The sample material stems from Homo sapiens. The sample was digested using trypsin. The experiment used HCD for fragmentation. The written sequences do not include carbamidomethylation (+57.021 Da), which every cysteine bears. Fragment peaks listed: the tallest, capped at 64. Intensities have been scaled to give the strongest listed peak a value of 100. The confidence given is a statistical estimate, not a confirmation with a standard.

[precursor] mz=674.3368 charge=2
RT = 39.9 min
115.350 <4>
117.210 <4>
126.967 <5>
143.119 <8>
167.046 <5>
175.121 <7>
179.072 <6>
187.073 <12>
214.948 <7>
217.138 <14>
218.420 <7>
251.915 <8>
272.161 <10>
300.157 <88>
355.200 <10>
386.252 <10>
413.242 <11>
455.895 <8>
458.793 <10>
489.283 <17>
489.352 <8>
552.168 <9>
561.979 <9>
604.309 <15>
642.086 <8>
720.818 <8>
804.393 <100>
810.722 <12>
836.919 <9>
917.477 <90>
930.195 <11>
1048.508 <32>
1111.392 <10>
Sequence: GELMLEAN[Deamidated]SINR, probability 98%
Molecular formula: C55H94N16O21S
Calculated mass: 1346.6500 Da
Precursor error: +6.7 ppm
Matched intensity: 59%
Bonds covered: 7 of 11
Protein match: Kinesin-like protein KIF12 (KIF12, Q96FN5)
Position in protein: 277-288
Observed mass: 1346.659 Da
Order taken from the database: G1-E2, E6-A7, S9-N11
Fragment matches: 175.121 -> y1+; 187.073 -> b2+; 272.161 -> a3+; 300.157 -> b3+; 489.283 -> y4+; 604.309 -> y5+; 804.393 -> y7+; 917.477 -> y8+